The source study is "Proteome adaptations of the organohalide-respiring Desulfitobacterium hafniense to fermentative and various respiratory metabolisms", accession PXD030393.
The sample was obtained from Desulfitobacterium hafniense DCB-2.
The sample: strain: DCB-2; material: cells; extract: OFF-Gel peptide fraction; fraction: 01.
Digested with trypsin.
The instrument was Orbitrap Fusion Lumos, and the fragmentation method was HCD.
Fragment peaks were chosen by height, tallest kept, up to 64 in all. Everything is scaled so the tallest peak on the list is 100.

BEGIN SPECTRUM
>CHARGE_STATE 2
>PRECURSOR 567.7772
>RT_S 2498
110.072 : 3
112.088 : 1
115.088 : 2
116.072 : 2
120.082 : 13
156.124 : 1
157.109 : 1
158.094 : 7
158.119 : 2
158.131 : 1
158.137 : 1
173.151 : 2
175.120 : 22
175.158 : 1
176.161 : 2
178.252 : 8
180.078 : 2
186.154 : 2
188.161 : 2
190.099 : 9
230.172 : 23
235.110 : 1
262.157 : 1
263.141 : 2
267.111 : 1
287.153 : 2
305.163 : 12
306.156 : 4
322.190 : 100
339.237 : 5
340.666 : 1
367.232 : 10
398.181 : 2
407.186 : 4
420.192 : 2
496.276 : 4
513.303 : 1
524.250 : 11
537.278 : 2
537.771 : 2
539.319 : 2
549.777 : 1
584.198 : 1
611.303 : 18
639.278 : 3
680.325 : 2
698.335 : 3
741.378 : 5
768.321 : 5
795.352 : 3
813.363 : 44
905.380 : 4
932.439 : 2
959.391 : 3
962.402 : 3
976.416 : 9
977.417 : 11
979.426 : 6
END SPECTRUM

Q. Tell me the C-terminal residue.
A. R = arginine.

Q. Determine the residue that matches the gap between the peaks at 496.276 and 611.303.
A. The separation is 115.027, consistent with aspartate (D) at residue mass 115.027.

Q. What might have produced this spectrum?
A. [+229.1629]-HEDSDFR
Estimated probability: 99%
Next best: nothing close

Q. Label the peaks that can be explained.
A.
mz,ion
110.072,imm(H)
112.088,imm(R-NH3)
120.082,imm(F)
157.109,y1-H2O
158.094,y1-NH3
175.120,y1
230.172,whole tag
305.163,y2-NH3
322.190,y2
339.237,a1
340.666,b4-H2O^2
367.232,b1
398.181,b5-H2O^2
407.186,b5^2
420.192,y3-NH3
496.276,b2
524.250,y4
611.303,b3
639.278,y5
680.325,b4-H2O
698.335,b4
768.321,y6
795.352,b5-H2O
813.363,b5

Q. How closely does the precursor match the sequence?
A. theoretical_mz=567.7725; error=+8.3 ppm.

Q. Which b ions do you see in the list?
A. b1, b2, b3, b4 and b5.

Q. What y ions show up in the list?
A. y1, y2, y4, y5 and y6.